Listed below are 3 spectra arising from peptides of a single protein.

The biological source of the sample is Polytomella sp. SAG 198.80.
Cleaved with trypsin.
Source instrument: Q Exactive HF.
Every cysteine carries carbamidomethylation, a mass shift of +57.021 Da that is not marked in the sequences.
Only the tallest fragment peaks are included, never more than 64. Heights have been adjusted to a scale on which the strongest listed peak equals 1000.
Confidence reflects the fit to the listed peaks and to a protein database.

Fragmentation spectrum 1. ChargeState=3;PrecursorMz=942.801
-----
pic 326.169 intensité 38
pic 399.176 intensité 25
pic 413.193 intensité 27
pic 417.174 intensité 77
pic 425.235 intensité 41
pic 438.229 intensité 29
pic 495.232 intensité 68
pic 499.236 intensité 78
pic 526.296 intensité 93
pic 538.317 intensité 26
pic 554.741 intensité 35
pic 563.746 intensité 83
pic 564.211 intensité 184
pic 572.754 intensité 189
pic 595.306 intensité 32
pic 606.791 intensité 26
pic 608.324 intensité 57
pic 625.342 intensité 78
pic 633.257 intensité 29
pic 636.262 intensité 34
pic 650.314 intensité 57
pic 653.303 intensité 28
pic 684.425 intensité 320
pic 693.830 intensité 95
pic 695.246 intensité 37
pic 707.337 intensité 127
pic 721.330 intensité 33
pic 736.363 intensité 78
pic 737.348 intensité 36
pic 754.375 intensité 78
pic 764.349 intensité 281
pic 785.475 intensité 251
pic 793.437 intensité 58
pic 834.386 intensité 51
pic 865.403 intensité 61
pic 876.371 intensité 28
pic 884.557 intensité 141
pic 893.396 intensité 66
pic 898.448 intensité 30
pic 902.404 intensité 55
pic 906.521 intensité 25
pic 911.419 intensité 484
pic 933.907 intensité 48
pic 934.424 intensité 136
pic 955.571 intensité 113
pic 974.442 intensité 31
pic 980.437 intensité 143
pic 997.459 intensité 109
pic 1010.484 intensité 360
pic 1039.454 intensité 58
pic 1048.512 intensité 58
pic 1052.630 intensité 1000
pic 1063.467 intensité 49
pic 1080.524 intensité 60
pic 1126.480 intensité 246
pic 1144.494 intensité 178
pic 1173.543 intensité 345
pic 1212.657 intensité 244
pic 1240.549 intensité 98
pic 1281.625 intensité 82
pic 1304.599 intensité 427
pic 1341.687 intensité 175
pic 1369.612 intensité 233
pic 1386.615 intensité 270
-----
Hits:
1. QHFVLEENM[+15.9949]LEVECPAVTPEVVLK, 99%
Peak identities:
-----
pic 326.169 intensité 38 = PEV internal
pic 399.176 intensité 25 = unknown
pic 413.193 intensité 27 = b3
pic 417.174 intensité 77 = unknown
pic 425.235 intensité 41 = PEVV internal
pic 438.229 intensité 29 = unknown
pic 495.232 intensité 68 = b4-NH3
pic 499.236 intensité 78 = b8++
pic 526.296 intensité 93 = unknown
pic 538.317 intensité 26 = PEVVL internal
pic 554.741 intensité 35 = unknown
pic 563.746 intensité 83 = b9-H2O++
pic 564.211 intensité 184 = unknown
pic 572.754 intensité 189 = b9++
pic 595.306 intensité 32 = PAVTPE internal
pic 606.791 intensité 26 = unknown
pic 608.324 intensité 57 = b5-NH3
pic 625.342 intensité 78 = b5
pic 633.257 intensité 29 = unknown
pic 636.262 intensité 34 = unknown
pic 650.314 intensité 57 = unknown
pic 653.303 intensité 28 = unknown
pic 684.425 intensité 320 = y6
pic 693.830 intensité 95 = b11++
pic 695.246 intensité 37 = unknown
pic 707.337 intensité 127 = unknown
pic 721.330 intensité 33 = unknown
pic 736.363 intensité 78 = b6-H2O
pic 737.348 intensité 36 = b6-NH3
pic 754.375 intensité 78 = b6
pic 764.349 intensité 281 = unknown
pic 785.475 intensité 251 = y7
pic 793.437 intensité 58 = unknown
pic 834.386 intensité 51 = unknown
pic 865.403 intensité 61 = b7-H2O
pic 876.371 intensité 28 = unknown
pic 884.557 intensité 141 = y8
pic 893.396 intensité 66 = unknown
pic 898.448 intensité 30 = unknown
pic 902.404 intensité 55 = unknown
pic 906.521 intensité 25 = unknown
pic 911.419 intensité 484 = unknown
pic 933.907 intensité 48 = unknown
pic 934.424 intensité 136 = unknown
pic 955.571 intensité 113 = y9
pic 974.442 intensité 31 = unknown
pic 980.437 intensité 143 = b8-NH3
pic 997.459 intensité 109 = b8
pic 1010.484 intensité 360 = unknown
pic 1039.454 intensité 58 = unknown
pic 1048.512 intensité 58 = unknown
pic 1052.630 intensité 1000 = y10
pic 1063.467 intensité 49 = b18-NH3++
pic 1080.524 intensité 60 = unknown
pic 1126.480 intensité 246 = b9-H2O
pic 1144.494 intensité 178 = b9
pic 1173.543 intensité 345 = unknown
pic 1212.657 intensité 244 = y11
pic 1240.549 intensité 98 = b10-NH3
pic 1281.625 intensité 82 = unknown
pic 1304.599 intensité 427 = unknown
pic 1341.687 intensité 175 = y12
pic 1369.612 intensité 233 = b11-NH3
pic 1386.615 intensité 270 = b11
-----

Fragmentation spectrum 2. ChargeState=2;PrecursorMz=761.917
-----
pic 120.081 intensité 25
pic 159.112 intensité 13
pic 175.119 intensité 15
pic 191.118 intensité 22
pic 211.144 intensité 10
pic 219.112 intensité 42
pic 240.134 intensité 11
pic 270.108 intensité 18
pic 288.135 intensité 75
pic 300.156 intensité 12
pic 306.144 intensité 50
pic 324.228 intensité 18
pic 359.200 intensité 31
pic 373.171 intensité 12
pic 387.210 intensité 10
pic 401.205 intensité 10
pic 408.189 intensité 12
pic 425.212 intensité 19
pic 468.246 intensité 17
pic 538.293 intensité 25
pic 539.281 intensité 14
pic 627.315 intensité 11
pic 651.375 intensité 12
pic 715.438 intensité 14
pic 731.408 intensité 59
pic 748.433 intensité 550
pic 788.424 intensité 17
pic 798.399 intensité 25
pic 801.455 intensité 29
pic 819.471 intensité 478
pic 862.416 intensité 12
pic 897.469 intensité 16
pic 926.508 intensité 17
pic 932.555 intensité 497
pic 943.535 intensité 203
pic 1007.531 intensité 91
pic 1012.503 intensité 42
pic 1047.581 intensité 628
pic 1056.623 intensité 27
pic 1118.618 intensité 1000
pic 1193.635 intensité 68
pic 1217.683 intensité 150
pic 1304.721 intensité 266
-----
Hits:
1. FASVADLAPLLYSR, 99%
Peak identities:
-----
pic 120.081 intensité 25 = immonium F
pic 159.112 intensité 13 = unknown
pic 175.119 intensité 15 = y1
pic 191.118 intensité 22 = a2
pic 211.144 intensité 10 = PL internal
pic 219.112 intensité 42 = b2
pic 240.134 intensité 11 = unknown
pic 270.108 intensité 18 = unknown
pic 288.135 intensité 75 = b3-H2O
pic 300.156 intensité 12 = ADL internal
pic 306.144 intensité 50 = b3
pic 324.228 intensité 18 = PLL internal
pic 359.200 intensité 31 = unknown
pic 373.171 intensité 12 = SVAD internal
pic 387.210 intensité 10 = unknown
pic 401.205 intensité 10 = unknown
pic 408.189 intensité 12 = y3-NH3
pic 425.212 intensité 19 = y3
pic 468.246 intensité 17 = unknown
pic 538.293 intensité 25 = y4
pic 539.281 intensité 14 = unknown
pic 627.315 intensité 11 = unknown
pic 651.375 intensité 12 = y5
pic 715.438 intensité 14 = unknown
pic 731.408 intensité 59 = y6-NH3
pic 748.433 intensité 550 = y6
pic 788.424 intensité 17 = unknown
pic 798.399 intensité 25 = unknown
pic 801.455 intensité 29 = y7-H2O
pic 819.471 intensité 478 = y7
pic 862.416 intensité 12 = unknown
pic 897.469 intensité 16 = unknown
pic 926.508 intensité 17 = unknown
pic 932.555 intensité 497 = y8
pic 943.535 intensité 203 = unknown
pic 1007.531 intensité 91 = unknown
pic 1012.503 intensité 42 = unknown
pic 1047.581 intensité 628 = y9
pic 1056.623 intensité 27 = unknown
pic 1118.618 intensité 1000 = y10
pic 1193.635 intensité 68 = unknown
pic 1217.683 intensité 150 = y11
pic 1304.721 intensité 266 = y12
-----

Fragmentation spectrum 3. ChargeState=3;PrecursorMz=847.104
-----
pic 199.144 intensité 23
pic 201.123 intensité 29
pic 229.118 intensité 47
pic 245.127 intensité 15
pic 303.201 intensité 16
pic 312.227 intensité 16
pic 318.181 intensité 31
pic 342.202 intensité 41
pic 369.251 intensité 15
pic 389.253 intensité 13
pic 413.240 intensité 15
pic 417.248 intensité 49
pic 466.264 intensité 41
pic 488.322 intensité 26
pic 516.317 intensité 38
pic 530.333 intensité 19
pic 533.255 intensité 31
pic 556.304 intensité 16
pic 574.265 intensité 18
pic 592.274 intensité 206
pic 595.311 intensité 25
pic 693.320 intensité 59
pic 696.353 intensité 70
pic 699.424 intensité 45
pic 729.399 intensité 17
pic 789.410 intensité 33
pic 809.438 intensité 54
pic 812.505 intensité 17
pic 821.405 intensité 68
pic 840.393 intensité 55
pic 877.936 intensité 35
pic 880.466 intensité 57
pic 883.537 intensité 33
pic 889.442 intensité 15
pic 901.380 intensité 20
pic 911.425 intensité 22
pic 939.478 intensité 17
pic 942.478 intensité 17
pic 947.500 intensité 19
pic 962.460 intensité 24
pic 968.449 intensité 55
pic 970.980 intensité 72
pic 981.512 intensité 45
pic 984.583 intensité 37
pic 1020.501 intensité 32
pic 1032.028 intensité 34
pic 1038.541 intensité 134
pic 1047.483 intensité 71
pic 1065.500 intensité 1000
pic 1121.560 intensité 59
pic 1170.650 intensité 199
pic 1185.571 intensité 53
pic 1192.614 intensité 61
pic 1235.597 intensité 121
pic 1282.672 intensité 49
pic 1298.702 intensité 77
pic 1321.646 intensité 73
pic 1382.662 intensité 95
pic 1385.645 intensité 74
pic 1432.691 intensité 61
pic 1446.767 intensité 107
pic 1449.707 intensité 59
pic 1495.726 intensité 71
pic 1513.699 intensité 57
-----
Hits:
1. DLLASVGELKQEAM[+15.9949]GTALTEYGVK, 99%
Peak identities:
-----
pic 199.144 intensité 23 = unknown
pic 201.123 intensité 29 = a2
pic 229.118 intensité 47 = b2
pic 245.127 intensité 15 = unknown
pic 303.201 intensité 16 = y3
pic 312.227 intensité 16 = unknown
pic 318.181 intensité 31 = unknown
pic 342.202 intensité 41 = b3
pic 369.251 intensité 15 = unknown
pic 389.253 intensité 13 = unknown
pic 413.240 intensité 15 = b4
pic 417.248 intensité 49 = unknown
pic 466.264 intensité 41 = y4
pic 488.322 intensité 26 = unknown
pic 516.317 intensité 38 = unknown
pic 530.333 intensité 19 = unknown
pic 533.255 intensité 31 = unknown
pic 556.304 intensité 16 = unknown
pic 574.265 intensité 18 = unknown
pic 592.274 intensité 206 = unknown
pic 595.311 intensité 25 = y5
pic 693.320 intensité 59 = y13++
pic 696.353 intensité 70 = y6
pic 699.424 intensité 45 = unknown
pic 729.399 intensité 17 = unknown
pic 789.410 intensité 33 = y15-CH4SO++
pic 809.438 intensité 54 = y7
pic 812.505 intensité 17 = unknown
pic 821.405 intensité 68 = y15++
pic 840.393 intensité 55 = unknown
pic 877.936 intensité 35 = y16++
pic 880.466 intensité 57 = y8
pic 883.537 intensité 33 = unknown
pic 889.442 intensité 15 = unknown
pic 901.380 intensité 20 = unknown
pic 911.425 intensité 22 = unknown
pic 939.478 intensité 17 = unknown
pic 942.478 intensité 17 = y17++
pic 947.500 intensité 19 = unknown
pic 962.460 intensité 24 = y18-NH3++
pic 968.449 intensité 55 = unknown
pic 970.980 intensité 72 = y18++
pic 981.512 intensité 45 = y9
pic 984.583 intensité 37 = unknown
pic 1020.501 intensité 32 = y19++
pic 1032.028 intensité 34 = unknown
pic 1038.541 intensité 134 = y10
pic 1047.483 intensité 71 = unknown
pic 1065.500 intensité 1000 = unknown
pic 1121.560 intensité 59 = unknown
pic 1170.650 intensité 199 = unknown
pic 1185.571 intensité 53 = y11
pic 1192.614 intensité 61 = y12-CH4SO
pic 1235.597 intensité 121 = unknown
pic 1282.672 intensité 49 = unknown
pic 1298.702 intensité 77 = unknown
pic 1321.646 intensité 73 = unknown
pic 1382.662 intensité 95 = unknown
pic 1385.645 intensité 74 = y13
pic 1432.691 intensité 61 = unknown
pic 1446.767 intensité 107 = unknown
pic 1449.707 intensité 59 = y14-CH4SO
pic 1495.726 intensité 71 = y14-H2O
pic 1513.699 intensité 57 = y14
-----

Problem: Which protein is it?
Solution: glycine--tRNA ligase (PPAR00522_LOCUS5943, A0A7S0YAM2, Polytomella parva).

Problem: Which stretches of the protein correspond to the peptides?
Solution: QHFVLEENMLEVECPAVTPEVVLK (123-146), DLLASVGELKQEAMGTALTEYGVK (199-222), FASVADLAPLLYSR (322-335).

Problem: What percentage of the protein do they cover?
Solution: That is 62 of 505 residues, so 12%.